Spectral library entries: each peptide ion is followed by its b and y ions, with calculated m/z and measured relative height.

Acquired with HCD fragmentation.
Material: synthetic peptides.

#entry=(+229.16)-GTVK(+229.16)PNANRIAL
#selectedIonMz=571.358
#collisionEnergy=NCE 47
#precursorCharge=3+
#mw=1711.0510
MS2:
[132.102,17] "y1+"
[203.139,14] "y2+"
[287.192,28] "b1+"
[316.223,4] "y3+"
[388.239,57] "b2+"
[422.786,100] "b4++"
[471.313,2] "b5++"
[472.324,6] "y4+"
[487.308,35] "b3+"
[528.334,32] "b6++"
[563.853,11] "b7++"
[586.367,4] "y5+"
[613.383,6] "y9++"
[620.874,20] "b8++"
[657.404,9] "y6+"
[662.917,3] "y10++"
[698.925,2] "b9++"
[713.441,4] "y11++"
[771.447,6] "y7+"
[844.566,2] "b4+"
[868.500,23] "y8+"
[1240.741,2] "b8+"
//

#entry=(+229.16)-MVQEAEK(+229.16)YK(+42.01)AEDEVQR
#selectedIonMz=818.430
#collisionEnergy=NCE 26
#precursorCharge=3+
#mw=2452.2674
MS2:
[175.119,60] "y1+"
[303.178,7] "y2+"
[361.211,45] "b1+"
[402.246,37] "y3+"
[460.279,27] "b2+"
[531.289,100] "y4+"
[588.338,10] "b3+"
[637.863,27] "b7++"
[646.315,16] "y5+"
[717.380,22] "b4+"
[719.394,16] "b8++"
[768.915,23] "y10++"
[775.358,10] "y6+"
[788.417,5] "b5+"
[804.447,40] "b9++"
[839.966,12] "b10++"
[846.395,15] "y7+"
[868.954,8] "y12++"
[904.487,11] "b11++"
[917.460,14] "b6+"
[962.000,19] "b12++"
[997.505,6] "y14++"
[1016.501,7] "y8+"
[1026.522,6] "b13++"
[1047.039,5] "y15++"
[1140.085,5] "b15++"
//

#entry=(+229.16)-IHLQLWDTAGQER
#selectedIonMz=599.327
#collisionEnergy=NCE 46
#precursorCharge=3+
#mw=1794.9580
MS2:
[175.119,21] "y1+"
[240.660,17] "b2++"
[297.202,4] "b3++"
[304.162,3] "y2+"
[343.254,58] "b1+"
[361.232,10] "b4++"
[432.220,1] "y3+"
[480.313,100] "b2+"
[489.242,8] "y4+"
[560.279,9] "y5+"
[593.397,26] "b3+"
[661.326,21] "y6+"
[721.456,9] "b4+"
[776.353,12] "y7+"
[962.433,5] "y8+"
[1075.517,2] "y9+"
//

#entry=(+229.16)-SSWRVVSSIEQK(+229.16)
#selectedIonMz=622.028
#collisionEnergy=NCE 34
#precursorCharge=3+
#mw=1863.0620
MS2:
[317.202,15] "b1+"
[373.711,55] "b4++"
[376.276,82] "y1+"
[404.234,14] "b2+"
[423.245,15] "b5++"
[472.779,16] "b6++"
[504.334,85] "y2+"
[516.295,18] "b7++"
[559.811,36] "b8++"
[590.314,16] "b3+"
[633.377,100] "y3+"
[680.875,80] "b10++"
[730.925,15] "y10++"
[744.904,28] "b11++"
[746.461,20] "y4+"
[774.441,17] "y11++"
[833.493,26] "y5+"
[845.483,33] "b5+"
[920.525,39] "y6+"
[1019.593,10] "y7+"
[1118.662,12] "y8+"
[1231.700,4] "b9+"
[1360.742,8] "b10+"
//

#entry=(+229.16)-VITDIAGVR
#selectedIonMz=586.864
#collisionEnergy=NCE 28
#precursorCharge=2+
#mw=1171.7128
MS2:
[175.119,25] "y1+"
[329.239,31] "b1+"
[442.323,12] "b2+"
[515.330,100] "y5+"
[658.397,94] "b4+"
[731.405,6] "y7+"
[771.481,6] "b5+"
[842.518,12] "b6+"
[844.489,19] "y8+"
[899.540,12] "b7+"
[998.608,6] "b8+"
//

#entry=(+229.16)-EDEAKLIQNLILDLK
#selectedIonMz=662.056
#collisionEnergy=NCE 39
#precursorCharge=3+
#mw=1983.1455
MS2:
[147.113,63] "y1+"
[260.197,82] "y2+"
[359.213,10] "b1+"
[375.224,20] "y3+"
[458.253,57] "b6++"
[474.240,53] "b2+"
[488.308,33] "y4+"
[514.795,12] "b7++"
[578.824,12] "b8++"
[601.392,22] "y5+"
[603.282,84] "b3+"
[635.846,14] "b9++"
[674.319,100] "b4+"
[692.388,22] "b10++"
[714.476,10] "y6+"
[802.414,78] "b5+"
[828.519,14] "y7+"
[862.985,8] "b13++"
[915.498,31] "b6+"
[956.578,12] "y8+"
[1028.583,10] "b7+"
[1069.662,10] "y9+"
[1182.746,6] "y10+"
//

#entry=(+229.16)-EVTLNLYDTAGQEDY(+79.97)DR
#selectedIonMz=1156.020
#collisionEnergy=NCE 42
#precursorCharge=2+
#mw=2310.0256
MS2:
[175.119,60] "y1+"
[290.146,5] "y2+"
[359.213,100] "b1+"
[458.281,47] "b2+"
[533.176,35] "y3+"
[559.329,54] "b3+"
[648.203,11] "y4+"
[672.413,20] "b4+"
[786.456,36] "b5+"
[899.540,10] "b6+"
[962.325,7] "y7+"
[1033.362,3] "y8+"
[1134.410,15] "y9+"
[1177.630,7] "b8+"
//

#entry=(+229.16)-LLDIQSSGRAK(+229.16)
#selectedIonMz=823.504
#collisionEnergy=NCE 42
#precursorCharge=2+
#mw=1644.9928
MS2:
[343.254,68] "b1+"
[376.276,41] "y1+"
[447.313,18] "y2+"
[456.338,22] "b2+"
[538.325,21] "y8++"
[571.365,100] "b3+"
[660.435,7] "y4+"
[684.449,12] "b4+"
[834.500,8] "y6+"
[962.558,12] "y7+"
[1075.642,46] "y8+"
[1190.669,12] "y9+"
[1303.753,13] "y10+"
//

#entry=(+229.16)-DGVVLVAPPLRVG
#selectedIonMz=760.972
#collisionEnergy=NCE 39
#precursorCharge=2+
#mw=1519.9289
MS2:
[175.108,3] "y2+"
[331.209,8] "y3+"
[345.197,49] "b1+"
[402.219,49] "b2+"
[444.293,3] "y4+"
[501.287,93] "b3+"
[541.346,7] "y5+"
[600.355,100] "b4+"
[638.398,77] "y6+"
[673.922,30] "b11++"
[709.436,52] "y7+"
[713.440,100] "b5+"
[723.456,3] "b12++"
[808.504,32] "y8+"
[812.508,63] "b6+"
[883.545,61] "b7+"
[921.588,40] "y9+"
[1020.656,33] "y10+"
[1119.725,8] "y11+"
[1176.746,51] "y12+"
//